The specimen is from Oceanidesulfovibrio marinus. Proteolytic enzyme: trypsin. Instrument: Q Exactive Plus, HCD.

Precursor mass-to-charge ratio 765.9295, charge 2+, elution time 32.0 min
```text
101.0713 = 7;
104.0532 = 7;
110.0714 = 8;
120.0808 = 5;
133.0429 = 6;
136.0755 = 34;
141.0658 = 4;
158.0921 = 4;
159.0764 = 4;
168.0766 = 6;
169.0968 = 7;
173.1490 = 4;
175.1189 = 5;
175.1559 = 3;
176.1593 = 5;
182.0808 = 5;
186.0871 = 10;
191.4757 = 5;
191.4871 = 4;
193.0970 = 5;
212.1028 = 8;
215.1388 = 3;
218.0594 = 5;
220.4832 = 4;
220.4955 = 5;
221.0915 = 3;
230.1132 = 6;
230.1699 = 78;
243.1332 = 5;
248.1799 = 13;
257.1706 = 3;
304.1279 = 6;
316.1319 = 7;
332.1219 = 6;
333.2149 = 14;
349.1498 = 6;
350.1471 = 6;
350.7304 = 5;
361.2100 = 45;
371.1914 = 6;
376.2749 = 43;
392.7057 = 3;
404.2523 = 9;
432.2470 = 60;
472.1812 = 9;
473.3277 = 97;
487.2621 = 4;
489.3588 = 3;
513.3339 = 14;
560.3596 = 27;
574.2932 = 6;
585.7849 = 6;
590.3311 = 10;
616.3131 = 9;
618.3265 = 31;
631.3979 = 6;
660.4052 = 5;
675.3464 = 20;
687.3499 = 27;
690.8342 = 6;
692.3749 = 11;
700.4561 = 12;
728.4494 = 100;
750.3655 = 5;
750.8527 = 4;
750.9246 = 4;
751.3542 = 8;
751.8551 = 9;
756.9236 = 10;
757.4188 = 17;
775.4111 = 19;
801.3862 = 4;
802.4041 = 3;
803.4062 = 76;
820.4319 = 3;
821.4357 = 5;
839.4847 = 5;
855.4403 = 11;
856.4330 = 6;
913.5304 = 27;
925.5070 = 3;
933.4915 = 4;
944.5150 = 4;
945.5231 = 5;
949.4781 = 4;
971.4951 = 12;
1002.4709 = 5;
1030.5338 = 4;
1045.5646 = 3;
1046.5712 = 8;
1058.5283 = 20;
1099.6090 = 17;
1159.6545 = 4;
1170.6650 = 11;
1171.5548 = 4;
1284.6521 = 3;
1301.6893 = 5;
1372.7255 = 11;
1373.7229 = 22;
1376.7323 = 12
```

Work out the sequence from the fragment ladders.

The neutral mass of the precursor (m/z 765.9295, 2+) is 1529.844 Da.

y ions read from the C-terminal end; the starting point is water plus a proton (19.018):
y1 376.2749: +357.2571 = K(+229.16)
y2 473.3277: +97.0528 = P
y3 560.3596: +87.0319 = S
y4 631.3979: +71.0383 = A
y5 728.4494: +97.0515 = P
y7 913.5304: +185.0810 = a gap that could be A + N, or G + Q
y8 1099.6090: +186.0786 = W
Step from the last y ion to MH+: 431.24 = a gap that could be A + M, or T + T, after taking off the terminal +229.16

Start at 1.007 (a proton) and follow the b series from the N-terminus:
b1 361.2100: +360.2027 = M with the terminal +229.16
b2 432.2470: +71.0370 = A
b3 618.3265: +186.0795 = W
b4 675.3464: +57.0199 = G
b5 803.4062: +128.0598 = Q
b7 971.4951: +168.0889 = a gap that could be A + P
b8 1058.5283: +87.0332 = S
Going from the last b ion to the whole peptide (MH+ minus water): 454.31 = a gap that could be K(+229.16) + P

The matched peptide is [TMT6plex]-MAWGQPASPK[TMT6plex], calculated mass 1529.843 Da.

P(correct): 99%
Identified fragments:
mz,ion
376.2749,y1
473.3277,y2
560.3596,y3
631.3979,y4
728.4494,y5
913.5304,y7
1099.6090,y8
361.2100,b1
432.2470,b2
618.3265,b3
675.3464,b4
803.4062,b5
971.4951,b7
1058.5283,b8
839.4847,y6-NH3
333.2149,a1
404.2523,a2
590.3311,a3
775.4111,a5
1030.5338,a8
756.9236,parent-H2O(2+)
757.4188,parent-NH3(2+)
141.0658,int. AS-H2O
158.0921,int. GQ-CO
159.0764,int. AS
169.0968,int. PA
186.0871,int. GQ
101.0713,imm(Q)
104.0532,imm(M)
230.1699,intact tag